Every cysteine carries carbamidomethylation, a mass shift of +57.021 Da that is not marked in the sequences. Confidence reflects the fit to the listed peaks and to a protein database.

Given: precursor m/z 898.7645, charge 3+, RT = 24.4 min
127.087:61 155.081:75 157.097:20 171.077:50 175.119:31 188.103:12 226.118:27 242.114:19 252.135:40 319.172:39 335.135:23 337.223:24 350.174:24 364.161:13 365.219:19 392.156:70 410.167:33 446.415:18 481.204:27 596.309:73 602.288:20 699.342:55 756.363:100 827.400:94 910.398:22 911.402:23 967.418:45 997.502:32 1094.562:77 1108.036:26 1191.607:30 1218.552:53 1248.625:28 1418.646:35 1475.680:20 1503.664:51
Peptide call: (pyro)-QGPSGASGERGPPGPMGPPGLAGPPGESGR [99%]
PTMs: cyclisation to pyroglutamate on the N-terminus
Formula: C113H176N36O39S
Error: +3.7 ppm
Matched intensity: 85%
Cleavages seen: 15 of 29
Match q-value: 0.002
Taxon: Homo sapiens
Interpreted peaks:
756.363: y8
827.400: y9
1094.562: y12
155.081: int GP
596.309: y13^2
392.156: b5-18
127.087: int GP-28
699.342: y7
1218.552: b14
1503.664: b17
967.418: b11
252.135: int GPP
319.172: y3
410.167: b5
997.502: y11
175.119: y1
1191.607: y13
1248.625: y14
226.118: int AGP
481.204: b6
350.174: y7^2
335.135: b4-18
911.402: b10 isotope
910.398: b10
602.288: y6
242.114: int GPS
365.219: int PPGL

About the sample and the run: This sample is of Homo sapiens origin. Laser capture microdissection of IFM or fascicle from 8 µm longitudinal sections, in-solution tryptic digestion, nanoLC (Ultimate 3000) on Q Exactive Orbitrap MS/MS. Sample conditions: material: anterior tibialis tendon; extract: fascicle (laser capture). Digestion was done with trypsin. Note that the instrument was Q Exactive.